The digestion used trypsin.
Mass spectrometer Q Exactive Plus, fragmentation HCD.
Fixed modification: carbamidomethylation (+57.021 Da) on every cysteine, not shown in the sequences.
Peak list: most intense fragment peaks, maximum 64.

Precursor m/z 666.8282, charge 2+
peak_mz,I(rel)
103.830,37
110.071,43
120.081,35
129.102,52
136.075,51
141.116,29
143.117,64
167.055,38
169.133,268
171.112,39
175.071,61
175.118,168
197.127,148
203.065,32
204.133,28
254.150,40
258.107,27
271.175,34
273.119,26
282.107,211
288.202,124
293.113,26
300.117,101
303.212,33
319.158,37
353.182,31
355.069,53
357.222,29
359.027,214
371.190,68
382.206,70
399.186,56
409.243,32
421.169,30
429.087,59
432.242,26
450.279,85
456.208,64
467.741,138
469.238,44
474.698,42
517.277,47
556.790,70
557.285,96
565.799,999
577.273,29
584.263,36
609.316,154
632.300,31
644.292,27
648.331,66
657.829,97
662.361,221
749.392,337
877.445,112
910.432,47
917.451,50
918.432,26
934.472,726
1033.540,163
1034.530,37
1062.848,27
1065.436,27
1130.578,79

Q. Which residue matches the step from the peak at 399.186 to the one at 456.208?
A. A difference of 57.022 is observed; it matches glycine (G), residue mass 57.021.

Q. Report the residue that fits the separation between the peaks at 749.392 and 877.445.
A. Subtraction gives 128.053, which matches the residue mass of glutamine (Q) (128.059).

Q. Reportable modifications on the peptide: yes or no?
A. Negative.

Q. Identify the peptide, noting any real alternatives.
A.
1. DSPVGQSPDFKR (99%)

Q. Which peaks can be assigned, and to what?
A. y_10^2 (565.799) | y_8 (934.472) | y_6 (749.392) | int. PV-CO (169.133) | y_5 (662.361) | b_3-H2O (282.107) | y_1 (175.118) | y_9 (1033.540) | y_11^2 (609.316) | int. PV (197.127) | y_8^2 (467.741) | y_7 (877.445) | b_3 (300.117) | precursor-H2O^2 (657.829) | y_10-NH3^2 (557.285) | y_3 (450.279) | y_10-H2O^2 (556.790) | int. PVGQ (382.206) | a_4 (371.190) | b_5 (456.208) | a_2 (175.071) | b_4 (399.186) | y_8-NH3 (917.451) | y_9^2 (517.277) | int. PVGQS (469.238) | int. PVG (254.150) | b_6 (584.263) | immonium F (120.081) | y_2 (303.212) | b_2 (203.065) | int. GQS (273.119)

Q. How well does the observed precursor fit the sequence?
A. The expected m/z is 666.8308, making the error -3.8 ppm.

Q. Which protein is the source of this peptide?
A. leucine--tRNA ligase (AXG93_2423s1010, A0A176VR86), residues 1005 to 1016; number of other genes with the same peptide: 1.

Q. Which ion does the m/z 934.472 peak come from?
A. Peak at m/z 934.472, assigned y_8: the last 8 residues (GQSPDFKR), charge 1+.

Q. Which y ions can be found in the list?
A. y1, y2, y3, y5, y6, y7, y8, y9, y10 and y11.